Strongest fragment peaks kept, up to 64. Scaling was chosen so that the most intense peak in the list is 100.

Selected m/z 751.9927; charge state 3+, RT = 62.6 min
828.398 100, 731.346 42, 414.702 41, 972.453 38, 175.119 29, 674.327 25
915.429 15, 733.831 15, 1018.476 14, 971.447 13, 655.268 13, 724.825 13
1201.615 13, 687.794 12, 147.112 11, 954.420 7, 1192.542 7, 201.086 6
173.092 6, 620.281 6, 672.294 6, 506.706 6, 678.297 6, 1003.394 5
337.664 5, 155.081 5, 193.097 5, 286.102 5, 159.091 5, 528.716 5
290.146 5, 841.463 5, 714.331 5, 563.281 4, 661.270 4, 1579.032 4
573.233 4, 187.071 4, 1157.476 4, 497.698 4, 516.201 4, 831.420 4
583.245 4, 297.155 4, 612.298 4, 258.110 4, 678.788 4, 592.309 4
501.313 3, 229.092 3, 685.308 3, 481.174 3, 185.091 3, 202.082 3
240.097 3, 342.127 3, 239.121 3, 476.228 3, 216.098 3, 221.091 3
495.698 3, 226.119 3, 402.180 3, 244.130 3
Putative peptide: AENNSGVESSSGYGSPGPTWDR [0.99]
Modifications: none
Precursor error: -0.3 ppm
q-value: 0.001
Species: Rattus norvegicus
Neutral mass: 2252.956 Da
Stretches of unproven order: A1-E2, N3-S5, E8-S11, G12-Y13, P18-T19
Interpreted peaks: {"828.398": "y7", "731.346": "y6", "414.702": "y7²⁺", "972.453": "y9", "175.119": "y1", "674.327": "y5", "915.429": "y8", "655.268": "b7-NH3", "1192.542": "y11", "201.086": "b2", "173.092": "a2", "672.294": "b7", "337.664": "y5²⁺", "155.081": "int(PG)", "193.097": "int(GY-CO)", "159.091": "imm(W)", "290.146": "y2", "714.331": "y6-NH3", "573.233": "b6", "516.201": "b5", "229.092": "int(NN)", "185.091": "int(SP)", "202.082": "int(NS)", "476.228": "y3", "221.091": "int(GY)", "226.119": "int(SGV-H2O)", "244.130": "int(SGV)"}

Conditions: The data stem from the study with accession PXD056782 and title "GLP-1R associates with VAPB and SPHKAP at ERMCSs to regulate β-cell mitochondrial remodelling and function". Sample origin: Rattus norvegicus. Recorded for this sample: material: beta cell line (insulinoma cells); extract: anti-FLAG co-immunoprecipitate, on-bead tryptic digest. Cleavage enzyme: trypsin. Spectra were recorded on Q Exactive using HCD fragmentation.